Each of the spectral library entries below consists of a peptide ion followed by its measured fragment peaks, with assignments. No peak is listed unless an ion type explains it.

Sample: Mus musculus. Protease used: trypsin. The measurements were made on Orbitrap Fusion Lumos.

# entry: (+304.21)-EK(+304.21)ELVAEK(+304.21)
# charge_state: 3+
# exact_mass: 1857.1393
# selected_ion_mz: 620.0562
305.216 = 7627 intact tag;
434.261 = 5221 b1;
451.324 = 9971 y1;
498.308 = 6985 b3 2+;
554.850 = 6824 b4 2+;
580.367 = 3521 y2;
604.381 = 4021 b5 2+;
651.403 = 9999 y3;
750.474 = 6027 y4;
863.557 = 2758 y5;
995.600 = 2586 b3
Certainty: almost certain, 99%